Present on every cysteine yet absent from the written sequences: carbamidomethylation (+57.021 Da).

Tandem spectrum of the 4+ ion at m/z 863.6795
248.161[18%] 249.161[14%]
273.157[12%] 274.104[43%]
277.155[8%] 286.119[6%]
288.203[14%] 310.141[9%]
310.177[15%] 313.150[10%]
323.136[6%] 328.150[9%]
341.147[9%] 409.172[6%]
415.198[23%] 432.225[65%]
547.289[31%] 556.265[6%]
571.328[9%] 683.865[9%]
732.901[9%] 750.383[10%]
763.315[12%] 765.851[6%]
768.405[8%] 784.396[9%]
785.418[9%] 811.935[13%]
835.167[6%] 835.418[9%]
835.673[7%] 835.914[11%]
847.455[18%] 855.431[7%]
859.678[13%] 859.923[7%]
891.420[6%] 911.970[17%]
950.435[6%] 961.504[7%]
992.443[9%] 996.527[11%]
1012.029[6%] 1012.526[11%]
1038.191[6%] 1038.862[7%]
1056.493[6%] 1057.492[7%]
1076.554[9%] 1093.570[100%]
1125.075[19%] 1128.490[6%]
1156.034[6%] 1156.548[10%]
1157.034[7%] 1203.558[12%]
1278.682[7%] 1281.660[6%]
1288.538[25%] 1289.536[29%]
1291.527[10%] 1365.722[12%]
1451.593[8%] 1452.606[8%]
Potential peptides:
* NPEM[+15.9949]QFKPNTPETVEASAVSGKPPNGFSAIYK 0.99
Chemical formula: C153H235N39O50S
Calculated monoisotopic mass: 3450.6766 Da
Explained intensity: 54%
Protein match: BCL-6 corepressor (BCOR, Q6W2J9)
Organism: Homo sapiens
Precursor neutral mass: 3450.689 Da
Stretches of unproven order: P2-E3, M4-F6, P8-T10, G21-K22, P24-N25, G26-I30, Y31-K32
Assignments:
310.18	y2
785.42	y7
996.53	y9
1093.57	y10
547.29	y10²⁺
1278.68	y12
1365.72	y13
732.90	y14²⁺
768.41	y15²⁺
811.94	y16²⁺
847.46	y17²⁺
911.97	y18²⁺
961.50	y19²⁺
1012.03	y20²⁺
1076.55	y21²⁺
1125.08	y22²⁺
750.38	y22³⁺
835.17	y31⁴⁺
341.15	b3
763.32	b6
891.42	b7
1203.56	b10
765.85	b13²⁺
323.14	b3-H2O
950.44	b17-NH3²⁺
313.15	a3
249.16	internal IY-CO
273.16	internal SGK
277.16	internal IY
310.14	internal TPE-H2O
328.15	internal TPE
556.27	internal PETVE
835.42	y31⁴⁺ 13C
835.67	y31⁴⁺ 13C2
1012.53	y20²⁺ 13C

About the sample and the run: The sample was obtained from Homo sapiens. Sample conditions: treatment: SP1 motif DNA; method: label-free; reduction/alkylation: TCEP and MMTS. enzyme=trypsin. How were the ions fragmented? By HCD.